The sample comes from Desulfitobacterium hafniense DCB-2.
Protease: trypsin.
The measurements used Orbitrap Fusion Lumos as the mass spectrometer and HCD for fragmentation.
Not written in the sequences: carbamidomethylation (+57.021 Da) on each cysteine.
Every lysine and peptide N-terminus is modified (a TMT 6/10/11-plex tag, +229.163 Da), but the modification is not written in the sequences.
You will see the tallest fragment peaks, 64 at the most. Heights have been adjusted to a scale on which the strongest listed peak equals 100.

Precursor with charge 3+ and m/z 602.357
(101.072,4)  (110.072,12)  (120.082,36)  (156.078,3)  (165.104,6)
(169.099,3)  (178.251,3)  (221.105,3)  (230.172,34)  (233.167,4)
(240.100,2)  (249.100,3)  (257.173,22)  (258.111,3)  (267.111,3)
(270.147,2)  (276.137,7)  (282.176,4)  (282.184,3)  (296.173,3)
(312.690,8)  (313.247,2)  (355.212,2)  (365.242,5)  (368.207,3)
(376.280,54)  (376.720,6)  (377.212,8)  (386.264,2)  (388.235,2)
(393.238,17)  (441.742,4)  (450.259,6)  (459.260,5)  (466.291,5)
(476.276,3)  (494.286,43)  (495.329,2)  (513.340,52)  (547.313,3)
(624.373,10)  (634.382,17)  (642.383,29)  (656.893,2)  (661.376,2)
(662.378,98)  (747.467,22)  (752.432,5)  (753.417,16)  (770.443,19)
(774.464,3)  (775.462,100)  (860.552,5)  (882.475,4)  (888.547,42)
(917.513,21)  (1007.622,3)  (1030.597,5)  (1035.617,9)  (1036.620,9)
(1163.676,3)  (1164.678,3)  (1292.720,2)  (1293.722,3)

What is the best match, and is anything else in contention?
YTPALLFQEHK
Assignment confidence: 99%
Also possible: n/a

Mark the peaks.
imm(Q) 101.072 | imm(H) 110.072 | imm(F) 120.082 | int PA 169.099 | intact tag 230.172 | int QE-H2O 240.100 | int EH-H2O 249.100 | y2++ 257.173 | int QE 258.111 | int EH 267.111 | int TPA 270.147 | int FQ 276.137 | int PAL 282.184 | y3-H2O++ 312.690 | a1 365.242 | y1 376.280 | y4-H2O++ 376.720 | y4-NH3++ 377.212 | b1 393.238 | y5-H2O++ 450.259 | y5++ 459.260 | a2 466.291 | b2-H2O 476.276 | b2 494.286 | y2-H2O 495.329 | y2 513.340 | y3-H2O 624.373 | a4 634.382 | y3 642.383 | b4 662.378 | a5 747.467 | y4-H2O 752.432 | y4-NH3 753.417 | y4 770.443 | b5 775.462 | a6 860.552 | b6 888.547 | y5 917.513 | a7 1007.622 | y6 1030.597 | b7 1035.617 | b7 iso1 1036.620 | b8 1163.676 | b8 iso1 1164.678 | b9 1292.720